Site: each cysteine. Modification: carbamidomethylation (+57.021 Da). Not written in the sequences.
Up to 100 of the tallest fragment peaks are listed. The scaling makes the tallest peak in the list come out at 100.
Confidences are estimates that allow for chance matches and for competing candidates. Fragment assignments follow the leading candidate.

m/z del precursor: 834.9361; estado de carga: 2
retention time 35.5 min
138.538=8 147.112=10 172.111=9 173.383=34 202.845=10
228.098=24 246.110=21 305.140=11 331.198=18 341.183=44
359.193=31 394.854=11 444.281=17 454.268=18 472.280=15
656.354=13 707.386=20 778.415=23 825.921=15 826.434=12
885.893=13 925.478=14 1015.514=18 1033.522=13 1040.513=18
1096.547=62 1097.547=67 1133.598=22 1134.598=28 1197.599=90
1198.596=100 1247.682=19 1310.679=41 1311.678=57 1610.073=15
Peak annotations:
147.112  y1 +K
707.386  y6
778.415  y7 +A
925.478  y8 +F
1096.547  y10 +GN
1197.599  y11 +T
1310.679  y12 +L
246.110  b3 +TGS
359.193  b4 +I
472.280  b5 +L
1133.598  y11-CH4SO
228.098  b3-H2O
341.183  b4-H2O
454.268  b5-H2O
331.198  a4
444.281  a5
825.921  parent-H2O²⁺
826.434  parent-NH3²⁺
1097.547  y10 isotope
1134.598  y11-CH4SO isotope
1198.596  y11 isotope
1311.678  y12 isotope
Suggested sequence: TGSILTGNFAM[+15.9949]ATQIK
Probability correct: 99%
Also possible: -
Modifications: oxidation on M11
Elemental formula: C72H121N19O24S
Calculated monoisotopic mass: 1667.8553 Da
Precursor mass error: +1.4 ppm
Bonds covered: 8 of 15
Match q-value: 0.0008
Protein's organism: Ferrimicrobium acidiphilum
Measured neutral mass: 1667.858 Da
Order not shown by the fragments: T1-S3, G7-N8, M11-I15

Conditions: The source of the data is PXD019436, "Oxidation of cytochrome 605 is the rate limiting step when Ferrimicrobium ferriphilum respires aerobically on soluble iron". The sample was sourced from Ferrimicrobium acidiphilum DSM 19497. Conditions of this sample: strain: DSM 19497; material: cells. The digest was prepared with trypsin. Precursors were fragmented using HCD; instrument: Orbitrap Fusion.